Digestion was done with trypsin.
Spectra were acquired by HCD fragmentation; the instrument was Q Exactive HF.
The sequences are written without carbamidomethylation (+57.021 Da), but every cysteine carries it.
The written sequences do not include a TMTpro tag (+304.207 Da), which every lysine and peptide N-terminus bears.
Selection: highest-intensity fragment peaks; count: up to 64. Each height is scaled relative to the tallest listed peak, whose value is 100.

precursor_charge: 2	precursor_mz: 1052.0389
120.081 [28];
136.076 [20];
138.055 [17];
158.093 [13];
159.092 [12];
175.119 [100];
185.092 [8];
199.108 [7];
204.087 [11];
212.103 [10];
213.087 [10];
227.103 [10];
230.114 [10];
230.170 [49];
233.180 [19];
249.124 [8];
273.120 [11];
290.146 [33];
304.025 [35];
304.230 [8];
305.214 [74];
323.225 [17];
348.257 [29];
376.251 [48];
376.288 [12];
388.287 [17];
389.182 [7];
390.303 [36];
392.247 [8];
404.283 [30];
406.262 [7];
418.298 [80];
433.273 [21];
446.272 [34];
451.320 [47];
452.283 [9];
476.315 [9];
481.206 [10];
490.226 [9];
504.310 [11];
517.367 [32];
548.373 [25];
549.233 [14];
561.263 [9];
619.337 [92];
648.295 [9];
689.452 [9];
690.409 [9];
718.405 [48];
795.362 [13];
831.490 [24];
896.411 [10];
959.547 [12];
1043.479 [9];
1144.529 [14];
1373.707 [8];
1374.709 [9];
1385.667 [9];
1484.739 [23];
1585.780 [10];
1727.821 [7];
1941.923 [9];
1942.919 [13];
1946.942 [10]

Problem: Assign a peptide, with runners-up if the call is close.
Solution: AGADVLQTFTFSAAEDR
Conf.: 0.99

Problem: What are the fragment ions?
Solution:
175.12 y(1)
290.15 y(2)
490.23 y(4)
561.26 y(5)
648.30 y(6)
795.36 y(7)
896.41 y(8)
1043.48 y(9)
1144.53 y(10)
1385.67 y(12)
1484.74 y(13)
1727.82 y(16)
376.25 b(1)
433.27 b(2)
504.31 b(3)
619.34 b(4)
718.41 b(5)
831.49 b(6)
959.55 b(7)
158.09 y(1)-17
273.12 y(2)-17
348.26 a(1)
476.32 a(3)
690.41 a(5)
212.10 int. QT-18
230.11 int. QT
249.12 int. TF
120.08 F immonium
305.21 intact tag

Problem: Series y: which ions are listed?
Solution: y1, y2, y4, y5, y6, y7, y8, y9, y10, y12, y13 and y16.